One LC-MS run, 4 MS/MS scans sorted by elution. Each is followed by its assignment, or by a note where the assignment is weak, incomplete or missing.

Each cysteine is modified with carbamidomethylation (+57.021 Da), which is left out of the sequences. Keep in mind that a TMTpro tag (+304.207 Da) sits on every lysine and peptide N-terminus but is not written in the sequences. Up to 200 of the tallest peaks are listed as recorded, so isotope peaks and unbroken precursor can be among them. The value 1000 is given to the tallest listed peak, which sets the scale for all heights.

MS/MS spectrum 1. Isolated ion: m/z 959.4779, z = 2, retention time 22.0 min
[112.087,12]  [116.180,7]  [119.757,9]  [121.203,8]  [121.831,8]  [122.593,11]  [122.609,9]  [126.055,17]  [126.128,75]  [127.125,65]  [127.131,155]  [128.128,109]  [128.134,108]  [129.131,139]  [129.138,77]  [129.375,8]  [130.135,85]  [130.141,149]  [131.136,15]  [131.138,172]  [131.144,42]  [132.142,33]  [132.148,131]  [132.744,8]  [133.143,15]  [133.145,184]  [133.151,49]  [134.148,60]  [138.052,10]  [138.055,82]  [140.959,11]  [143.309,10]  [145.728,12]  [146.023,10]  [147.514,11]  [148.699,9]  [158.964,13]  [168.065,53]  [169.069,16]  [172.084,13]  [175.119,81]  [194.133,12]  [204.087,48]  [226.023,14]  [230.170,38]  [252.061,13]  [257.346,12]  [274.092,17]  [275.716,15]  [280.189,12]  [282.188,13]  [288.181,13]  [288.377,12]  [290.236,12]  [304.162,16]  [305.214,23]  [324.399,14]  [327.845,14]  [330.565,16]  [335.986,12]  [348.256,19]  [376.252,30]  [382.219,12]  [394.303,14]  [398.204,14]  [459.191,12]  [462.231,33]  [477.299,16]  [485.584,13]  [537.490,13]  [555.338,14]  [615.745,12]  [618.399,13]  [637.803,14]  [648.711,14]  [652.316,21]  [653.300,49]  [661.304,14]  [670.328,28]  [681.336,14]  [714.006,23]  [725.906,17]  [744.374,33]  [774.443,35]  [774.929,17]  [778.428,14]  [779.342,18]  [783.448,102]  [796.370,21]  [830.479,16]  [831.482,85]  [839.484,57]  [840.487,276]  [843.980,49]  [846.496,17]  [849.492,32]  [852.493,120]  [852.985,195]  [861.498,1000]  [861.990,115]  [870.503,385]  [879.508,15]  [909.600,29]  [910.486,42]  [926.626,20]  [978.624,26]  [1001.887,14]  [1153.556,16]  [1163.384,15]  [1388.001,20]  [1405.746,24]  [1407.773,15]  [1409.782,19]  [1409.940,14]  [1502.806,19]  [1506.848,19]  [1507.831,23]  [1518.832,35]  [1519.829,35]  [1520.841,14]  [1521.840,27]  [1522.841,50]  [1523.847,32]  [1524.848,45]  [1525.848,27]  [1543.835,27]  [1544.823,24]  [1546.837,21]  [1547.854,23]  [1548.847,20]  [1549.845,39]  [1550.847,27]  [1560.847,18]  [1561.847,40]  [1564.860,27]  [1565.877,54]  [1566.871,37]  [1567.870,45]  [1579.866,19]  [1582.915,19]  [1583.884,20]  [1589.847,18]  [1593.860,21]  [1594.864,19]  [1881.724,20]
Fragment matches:
- immonium R-NH3, 112.087
- reporter, 126.128
- reporter, 127.125
- reporter, 127.131
- reporter, 128.128
- reporter, 128.134
- reporter, 129.131
- reporter, 129.138
- reporter, 130.135
- reporter, 130.141
- reporter, 131.136
- reporter, 131.138
- reporter, 131.144
- reporter, 132.142
- reporter, 132.148
- reporter, 133.143
- reporter, 133.145
- reporter, 133.151
- reporter, 134.148
- y1, 175.119
- y2, 304.162
- cleaved tag, 305.214
- a1, 348.256
- b1, 376.252
- y4, 462.231
- b2, 477.299
- y7-H3PO4, 744.374
- b3, 909.600
- p-H3PO4²⁺, 910.486
- b4-H3PO4, 978.624
Candidate peptides:
1. ATKS[Phospho]GS[Phospho]RGTER [85%]
2. ATKS[Phospho]GSRGT[Phospho]ER [5%]
Too few site-determining ions to place the modification firmly.
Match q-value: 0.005 | Protein match: Scaffold attachment factor B1 (SAFB, Q15424) | Protein's organism: Homo sapiens

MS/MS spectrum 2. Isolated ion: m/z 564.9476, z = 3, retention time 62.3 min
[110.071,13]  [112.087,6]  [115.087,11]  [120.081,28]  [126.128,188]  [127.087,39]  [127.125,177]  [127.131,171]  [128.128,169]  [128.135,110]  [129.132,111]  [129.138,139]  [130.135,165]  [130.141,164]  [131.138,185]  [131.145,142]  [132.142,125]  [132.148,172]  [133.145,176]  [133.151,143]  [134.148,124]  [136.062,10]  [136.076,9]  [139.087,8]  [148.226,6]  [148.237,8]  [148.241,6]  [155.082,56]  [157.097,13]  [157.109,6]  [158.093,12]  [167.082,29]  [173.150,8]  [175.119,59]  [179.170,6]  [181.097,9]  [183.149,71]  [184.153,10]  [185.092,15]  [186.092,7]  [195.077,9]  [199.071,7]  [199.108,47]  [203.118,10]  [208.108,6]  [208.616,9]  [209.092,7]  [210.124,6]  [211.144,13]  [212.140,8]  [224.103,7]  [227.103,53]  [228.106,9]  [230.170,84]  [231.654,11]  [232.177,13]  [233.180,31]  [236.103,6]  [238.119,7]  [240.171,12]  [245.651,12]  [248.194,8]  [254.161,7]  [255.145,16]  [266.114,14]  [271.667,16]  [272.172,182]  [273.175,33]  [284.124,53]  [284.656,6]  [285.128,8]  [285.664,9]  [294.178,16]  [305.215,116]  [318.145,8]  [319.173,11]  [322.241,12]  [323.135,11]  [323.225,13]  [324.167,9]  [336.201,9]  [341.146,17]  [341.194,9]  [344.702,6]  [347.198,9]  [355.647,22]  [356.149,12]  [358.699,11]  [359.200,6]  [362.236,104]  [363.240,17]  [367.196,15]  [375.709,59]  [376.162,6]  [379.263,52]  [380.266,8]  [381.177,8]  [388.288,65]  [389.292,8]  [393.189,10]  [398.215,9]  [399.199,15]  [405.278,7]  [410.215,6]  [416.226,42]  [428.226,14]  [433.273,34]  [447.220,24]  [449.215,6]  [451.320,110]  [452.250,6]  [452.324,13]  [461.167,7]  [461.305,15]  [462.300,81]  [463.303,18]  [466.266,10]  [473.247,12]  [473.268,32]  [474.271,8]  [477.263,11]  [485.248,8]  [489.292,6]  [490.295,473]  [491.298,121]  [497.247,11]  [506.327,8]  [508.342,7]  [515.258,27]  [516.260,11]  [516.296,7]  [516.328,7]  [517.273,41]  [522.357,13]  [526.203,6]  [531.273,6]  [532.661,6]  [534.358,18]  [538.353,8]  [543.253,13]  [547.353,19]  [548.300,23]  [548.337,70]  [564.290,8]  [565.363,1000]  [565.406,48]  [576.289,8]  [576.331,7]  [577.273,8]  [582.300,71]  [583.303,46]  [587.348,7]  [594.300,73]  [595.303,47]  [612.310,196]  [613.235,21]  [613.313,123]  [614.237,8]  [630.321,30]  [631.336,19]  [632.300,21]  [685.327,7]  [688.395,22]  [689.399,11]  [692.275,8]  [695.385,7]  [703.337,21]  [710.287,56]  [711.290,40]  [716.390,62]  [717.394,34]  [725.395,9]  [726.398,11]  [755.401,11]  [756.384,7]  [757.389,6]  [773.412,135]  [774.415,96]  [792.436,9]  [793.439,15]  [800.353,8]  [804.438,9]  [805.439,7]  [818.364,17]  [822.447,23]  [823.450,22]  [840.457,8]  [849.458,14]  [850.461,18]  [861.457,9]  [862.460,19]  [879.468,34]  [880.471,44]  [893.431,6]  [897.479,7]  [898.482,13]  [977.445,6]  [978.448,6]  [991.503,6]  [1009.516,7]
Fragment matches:
- immonium R-NH3, 112.087
- reporter, 126.128
- internal GP-CO, 127.087
- reporter, 127.125
- reporter, 127.131
- reporter, 128.128
- reporter, 128.135
- reporter, 129.132
- reporter, 129.138
- reporter, 130.135
- reporter, 130.141
- reporter, 131.138
- reporter, 131.145
- reporter, 132.142
- reporter, 132.148
- reporter, 133.145
- reporter, 133.151
- reporter, 134.148
- internal GP, 155.082
- internal PS-CO, 157.097
- y1-H2O, 157.109
- y1-NH3, 158.093
- internal PS-H2O, 167.082
- y1, 175.119
- internal PL-CO, 183.149
- internal PL-CO M+1, 184.153
- internal PS, 185.092
- internal PE-CO, 199.108
- internal PE-H2O, 209.092
- internal PL, 211.144
- internal PE, 227.103
- internal PE M+1, 228.106
- y2-H2O, 254.161
- y2-NH3, 255.145
- internal PEG-H2O, 266.114
- y2, 272.172
- y2 M+1, 273.175
- internal PEG, 284.124
- internal PEG M+1, 285.128
- cleaved tag, 305.215
- y3-H3PO4, 341.194
- y6²⁺, 355.647
- y6²⁺ M+1, 356.149
- b1, 362.236
- b1 M+1, 363.240
- internal PEGP, 381.177
- y4-H3PO4, 428.226
- a2, 462.300
- a2 M+1, 463.303
- b2-NH3, 473.268
- b2-NH3 M+1, 474.271
- b2, 490.295
- b2 M+1, 491.298
- y5-H3PO4, 515.258
- y5-H3PO4 M+1, 516.260
- y4, 526.203
- b3, 587.348
- y6-H3PO4, 612.310
- y5, 613.235
- y6-H3PO4 M+1, 613.313
- y5 M+1, 614.237
- a4, 688.395
- a4 M+1, 689.399
- y6-H2O, 692.275
- y6, 710.287
- y6 M+1, 711.290
- b4, 716.390
- b4 M+1, 717.394
- y7-H3PO4, 725.395
- b5-H2O, 755.401
- b5-NH3, 756.384
- b5-NH3 M+1, 757.389
- b5, 773.412
- b5 M+1, 774.415
- y8-H3PO4, 822.447
- y8-H3PO4 M+1, 823.450
- y9-H3PO4, 879.468
- y9, 977.445
- y9 M+1, 978.448
Candidate peptides:
1. GQPEGPLPSSS[Phospho]PR [95%]
Protein match: Tuberin (TSC2, P49815) | Protein's organism: Homo sapiens

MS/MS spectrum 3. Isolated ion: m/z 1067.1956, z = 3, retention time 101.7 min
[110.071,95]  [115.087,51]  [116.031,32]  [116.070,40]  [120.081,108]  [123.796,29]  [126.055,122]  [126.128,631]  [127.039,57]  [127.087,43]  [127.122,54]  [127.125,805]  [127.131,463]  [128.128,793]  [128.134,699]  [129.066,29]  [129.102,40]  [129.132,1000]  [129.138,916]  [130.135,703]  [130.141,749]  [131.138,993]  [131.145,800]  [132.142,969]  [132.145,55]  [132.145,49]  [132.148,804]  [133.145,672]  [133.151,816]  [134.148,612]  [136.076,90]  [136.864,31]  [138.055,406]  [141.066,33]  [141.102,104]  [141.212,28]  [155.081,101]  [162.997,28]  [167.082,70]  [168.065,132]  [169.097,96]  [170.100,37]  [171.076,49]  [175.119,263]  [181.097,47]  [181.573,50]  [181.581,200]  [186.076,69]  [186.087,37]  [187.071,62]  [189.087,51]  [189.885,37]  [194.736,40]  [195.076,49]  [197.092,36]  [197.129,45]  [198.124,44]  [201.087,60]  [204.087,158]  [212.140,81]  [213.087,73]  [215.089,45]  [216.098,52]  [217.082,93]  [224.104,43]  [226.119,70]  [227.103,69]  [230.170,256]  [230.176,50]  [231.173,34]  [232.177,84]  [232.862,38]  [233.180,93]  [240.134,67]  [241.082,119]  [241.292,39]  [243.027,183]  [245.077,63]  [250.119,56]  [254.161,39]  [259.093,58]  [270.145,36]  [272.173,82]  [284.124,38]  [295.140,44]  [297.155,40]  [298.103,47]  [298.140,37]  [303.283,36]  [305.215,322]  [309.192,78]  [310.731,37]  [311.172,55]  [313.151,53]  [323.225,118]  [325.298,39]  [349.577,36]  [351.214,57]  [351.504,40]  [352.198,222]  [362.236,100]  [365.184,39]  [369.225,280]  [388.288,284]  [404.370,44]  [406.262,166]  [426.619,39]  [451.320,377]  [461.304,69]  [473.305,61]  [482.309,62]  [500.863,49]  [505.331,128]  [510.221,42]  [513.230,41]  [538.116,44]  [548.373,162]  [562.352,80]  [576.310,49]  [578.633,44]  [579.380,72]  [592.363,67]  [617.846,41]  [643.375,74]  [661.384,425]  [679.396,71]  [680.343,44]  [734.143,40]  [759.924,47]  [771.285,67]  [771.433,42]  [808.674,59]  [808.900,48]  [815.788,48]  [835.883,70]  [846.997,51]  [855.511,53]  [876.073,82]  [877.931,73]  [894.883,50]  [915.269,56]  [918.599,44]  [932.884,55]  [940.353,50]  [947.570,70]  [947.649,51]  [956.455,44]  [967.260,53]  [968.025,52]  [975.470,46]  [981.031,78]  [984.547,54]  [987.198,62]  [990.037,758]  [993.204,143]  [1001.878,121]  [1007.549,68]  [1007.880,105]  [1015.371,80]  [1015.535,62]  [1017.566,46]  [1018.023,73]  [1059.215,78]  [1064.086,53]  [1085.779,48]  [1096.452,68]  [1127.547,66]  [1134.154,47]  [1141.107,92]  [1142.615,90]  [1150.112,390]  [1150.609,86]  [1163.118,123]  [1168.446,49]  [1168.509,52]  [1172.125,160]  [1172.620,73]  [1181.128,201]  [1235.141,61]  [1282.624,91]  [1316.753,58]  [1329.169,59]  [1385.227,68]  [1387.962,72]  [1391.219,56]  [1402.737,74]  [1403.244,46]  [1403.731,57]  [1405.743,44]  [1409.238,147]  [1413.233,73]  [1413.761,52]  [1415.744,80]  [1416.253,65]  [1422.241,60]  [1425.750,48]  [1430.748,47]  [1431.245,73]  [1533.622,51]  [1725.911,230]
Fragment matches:
- reporter, 126.128
- reporter, 127.122
- reporter, 127.125
- reporter, 127.131
- reporter, 128.128
- reporter, 128.134
- reporter, 129.132
- reporter, 129.138
- reporter, 130.135
- reporter, 130.141
- reporter, 131.138
- reporter, 131.145
- reporter, 132.142
- reporter, 132.145
- reporter, 132.145
- reporter, 132.148
- reporter, 133.145
- reporter, 133.151
- reporter, 134.148
- y1, 175.119
- internal GSA, 216.098
- y2-H2O, 254.161
- y2, 272.173
- cleaved tag, 305.215
- internal PGSA, 313.151
- y3-H2O, 351.214
- y3-NH3, 352.198
- y3, 369.225
- b1, 406.262
- y4, 482.309
- b2, 505.331
- b3, 592.363
- b4-H3PO4, 661.384
- y20-H2O²⁺, 981.031
- y9, 984.547
- y20²⁺, 990.037
- y11, 1142.615
- y24-H3PO4²⁺, 1172.125
- y24-H3PO4²⁺ M+1, 1172.620
- y14, 1413.761
- y18, 1725.911
Candidate peptides:
1. TVSS[Phospho]PPTS[Phospho]PRPGSAATVSASTSNIIPPR [80%]
2. TVSSPPT[Phospho]S[Phospho]PRPGSAATVSASTSNIIPPR [5%]
Too few site-determining ions to place the modification firmly.
Protein match: Signal recognition particle subunit SRP72 (SRP72, O76094) | Protein's organism: Homo sapiens

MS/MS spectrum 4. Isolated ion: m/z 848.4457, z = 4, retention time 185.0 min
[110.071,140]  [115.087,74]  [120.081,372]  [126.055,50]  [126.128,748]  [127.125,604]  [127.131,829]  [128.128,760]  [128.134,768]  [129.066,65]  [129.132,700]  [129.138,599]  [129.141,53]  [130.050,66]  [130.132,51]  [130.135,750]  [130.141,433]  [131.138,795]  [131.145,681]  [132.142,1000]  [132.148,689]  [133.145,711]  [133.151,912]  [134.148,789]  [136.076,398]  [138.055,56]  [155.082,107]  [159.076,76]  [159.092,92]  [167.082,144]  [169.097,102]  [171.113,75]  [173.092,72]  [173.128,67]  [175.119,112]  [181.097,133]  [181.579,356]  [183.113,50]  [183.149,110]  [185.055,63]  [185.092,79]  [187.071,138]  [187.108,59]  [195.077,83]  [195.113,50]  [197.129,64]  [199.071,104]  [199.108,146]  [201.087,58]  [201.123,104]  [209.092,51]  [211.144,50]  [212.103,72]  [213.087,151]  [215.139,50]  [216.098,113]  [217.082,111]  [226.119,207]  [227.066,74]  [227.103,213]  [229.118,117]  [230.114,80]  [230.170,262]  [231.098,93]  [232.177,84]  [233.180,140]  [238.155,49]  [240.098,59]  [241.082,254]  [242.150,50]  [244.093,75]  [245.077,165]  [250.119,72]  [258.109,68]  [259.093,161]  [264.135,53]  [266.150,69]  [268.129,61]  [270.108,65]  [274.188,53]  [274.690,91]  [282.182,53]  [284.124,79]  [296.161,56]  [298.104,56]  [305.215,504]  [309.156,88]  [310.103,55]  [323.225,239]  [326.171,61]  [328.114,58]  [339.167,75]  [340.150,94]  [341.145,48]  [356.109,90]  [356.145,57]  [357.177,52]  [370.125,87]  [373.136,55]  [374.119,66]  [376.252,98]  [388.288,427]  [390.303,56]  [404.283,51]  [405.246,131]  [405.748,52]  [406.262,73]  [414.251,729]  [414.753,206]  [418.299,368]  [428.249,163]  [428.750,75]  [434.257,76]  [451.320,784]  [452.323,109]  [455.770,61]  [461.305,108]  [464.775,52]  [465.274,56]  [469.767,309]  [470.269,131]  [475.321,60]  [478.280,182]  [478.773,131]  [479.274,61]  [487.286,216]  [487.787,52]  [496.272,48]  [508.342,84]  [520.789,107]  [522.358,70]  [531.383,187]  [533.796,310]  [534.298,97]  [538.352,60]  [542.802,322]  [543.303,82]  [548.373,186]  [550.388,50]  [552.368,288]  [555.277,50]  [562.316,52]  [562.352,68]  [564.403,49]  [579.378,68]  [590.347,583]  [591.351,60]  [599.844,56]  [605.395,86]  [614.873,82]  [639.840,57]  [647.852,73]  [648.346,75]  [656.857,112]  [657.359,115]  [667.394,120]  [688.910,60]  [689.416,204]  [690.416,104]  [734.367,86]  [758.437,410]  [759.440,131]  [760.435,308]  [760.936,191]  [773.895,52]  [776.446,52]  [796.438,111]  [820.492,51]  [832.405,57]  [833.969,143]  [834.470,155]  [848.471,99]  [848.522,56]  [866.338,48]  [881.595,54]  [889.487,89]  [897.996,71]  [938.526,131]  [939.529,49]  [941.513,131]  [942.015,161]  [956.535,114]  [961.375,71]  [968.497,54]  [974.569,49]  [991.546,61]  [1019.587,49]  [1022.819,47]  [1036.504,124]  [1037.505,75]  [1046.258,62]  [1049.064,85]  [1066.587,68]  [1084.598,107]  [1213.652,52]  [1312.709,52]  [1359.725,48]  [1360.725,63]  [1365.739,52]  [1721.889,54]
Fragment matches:
- immonium F, 120.081
- reporter, 126.128
- reporter, 127.125
- reporter, 127.131
- reporter, 128.128
- reporter, 128.134
- reporter, 129.132
- reporter, 129.138
- reporter, 129.141
- reporter, 130.132
- reporter, 130.135
- reporter, 130.141
- reporter, 131.138
- reporter, 131.145
- reporter, 132.142
- reporter, 132.148
- reporter, 133.145
- reporter, 133.151
- reporter, 134.148
- cleaved tag, 305.215
- internal QID, 357.177
- a1, 390.303
- b1, 418.299
- y1, 451.320
- y1 M+1, 452.323
- b2, 475.321
- y2, 552.368
- internal PTQID, 555.277
- a3, 562.352
- b3, 590.347
- b3 M+1, 591.351
- y5²⁺, 614.873
- y3, 667.394
- b4, 689.416
- b4 M+1, 690.416
- b5-H3PO4, 758.437
- b5-H3PO4 M+1, 759.440
- y8²⁺, 760.435
- y8²⁺ M+1, 760.936
- y4, 796.438
- y9²⁺, 833.969
- y9²⁺ M+1, 834.470
- y10-NH3²⁺, 889.487
- y10²⁺, 897.996
- y11²⁺, 941.513
- y11²⁺ M+1, 942.015
- b7-H3PO4, 956.535
- b7-H2O, 1036.504
- b7-H2O M+1, 1037.505
- b8-H3PO4, 1084.598
- b10-H3PO4, 1312.709
Candidate peptides:
1. LGDVS[Phospho]PTQIDVSQFGSFKEDTK [99%]
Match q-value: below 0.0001 | Protein match: Microtubule-associated protein 1B (MAP1B, P46821) | Protein's organism: Homo sapiens

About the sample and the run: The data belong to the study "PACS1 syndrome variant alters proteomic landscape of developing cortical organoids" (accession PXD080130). This sample is of Homo sapiens origin. Organoids were sonicated and digested with trypsin on S-Traps, then labelled in five TMTpro 16-plexes with a pooled reference channel. Peptides were split for high-pH reverse-phase fractionation (8 fractions) and Fe-NTA phosphopeptide enrichment (5 fractions), then analysed on an Orbitrap Fusion Lumos. Experimental condition: material: cortical organoids. The enzyme used for digestion was trypsin. MS/MS on Orbitrap Fusion Lumos, fragmentation by HCD.